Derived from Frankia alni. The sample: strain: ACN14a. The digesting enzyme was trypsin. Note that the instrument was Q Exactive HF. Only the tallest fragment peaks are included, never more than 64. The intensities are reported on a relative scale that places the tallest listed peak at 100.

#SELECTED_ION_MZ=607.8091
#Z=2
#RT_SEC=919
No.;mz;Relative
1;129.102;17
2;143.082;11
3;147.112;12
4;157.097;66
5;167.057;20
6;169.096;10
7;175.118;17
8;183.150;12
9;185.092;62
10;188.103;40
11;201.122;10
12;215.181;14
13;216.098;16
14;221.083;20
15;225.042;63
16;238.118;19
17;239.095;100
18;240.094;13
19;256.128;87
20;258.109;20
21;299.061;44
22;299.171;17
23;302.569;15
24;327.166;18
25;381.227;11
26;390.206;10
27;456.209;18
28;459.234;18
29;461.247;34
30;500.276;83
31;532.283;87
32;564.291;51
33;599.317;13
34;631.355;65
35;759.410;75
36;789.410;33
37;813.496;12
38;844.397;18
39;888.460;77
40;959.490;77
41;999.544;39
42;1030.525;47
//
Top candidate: SPAAEQVAASQR
Confidence: very strong, 99%
Alternatives: none
Formula: C49H83N17O19 | Matched intensity: 62% | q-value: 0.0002 | Organism: Frankia alni | Residues the ladder does not order: S10-Q11
Ion assignments: {"int(AA)": 143.082, "a2+": 157.097, "int(PA)": 169.096, "y1+": 175.118, "b2+": 185.092, "int(SQ-CO)": 188.103, "int(SQ)": 216.098, "b3-H2O+": 238.118, "b3+": 256.128, "int(EQ)": 258.109, "a4+": 299.171, "b4+": 327.166, "y3+": 390.206, "b5+": 456.209, "y4+": 461.247, "y5+": 532.283, "y11++": 564.291, "y6+": 631.355, "y7+": 759.410, "y8+": 888.460, "y9+": 959.490, "y10+": 1030.525}